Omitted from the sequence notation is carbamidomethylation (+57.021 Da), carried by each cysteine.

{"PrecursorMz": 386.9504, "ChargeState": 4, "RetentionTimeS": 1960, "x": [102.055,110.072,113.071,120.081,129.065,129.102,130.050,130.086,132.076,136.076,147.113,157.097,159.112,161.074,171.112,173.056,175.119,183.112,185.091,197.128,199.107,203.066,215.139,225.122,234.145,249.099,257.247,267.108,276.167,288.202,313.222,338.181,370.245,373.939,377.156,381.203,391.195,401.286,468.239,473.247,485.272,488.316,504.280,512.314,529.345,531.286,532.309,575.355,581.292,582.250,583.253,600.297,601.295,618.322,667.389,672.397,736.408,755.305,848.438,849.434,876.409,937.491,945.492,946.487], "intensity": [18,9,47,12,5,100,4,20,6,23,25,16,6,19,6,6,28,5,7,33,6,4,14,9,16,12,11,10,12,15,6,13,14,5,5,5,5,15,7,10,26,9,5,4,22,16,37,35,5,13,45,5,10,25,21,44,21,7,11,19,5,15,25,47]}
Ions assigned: [(147.113, "y1 +K"), (381.203, "y6^2"), (848.438, "y7 +S"), (945.492, "y8 +P"), (473.247, "y8^2"), (313.222, "b3 +KAI"), (370.245, "b4 +G"), (485.272, "b5 +D"), (600.297, "b6 +D"), (129.102, "y1-H2O"), (130.086, "y1-NH3"), (183.112, "b2-NH3"), (468.239, "b5-NH3"), (102.055, "imm(E)")]
Leading candidate: KAIGDDPSDEELKK
Confidence: 99%
Mods: none | Molecular formula: C65H109N17O26 | Matched intensity: 26% | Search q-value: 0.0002 | Protein: Citrate synthase (Cs2, Q95TZ4) | Protein positions: 318-331 | Taxon: Drosophila melanogaster | Measured neutral mass: 1543.772 Da

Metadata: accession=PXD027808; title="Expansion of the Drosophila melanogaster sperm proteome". Sample: Drosophila melanogaster. Recorded for this sample: strain: w1118; material: sperm from seminal vesicles; time: 7 days old; medium: cornmeal medium. enzyme=trypsin. Acquisition was done on Q Exactive.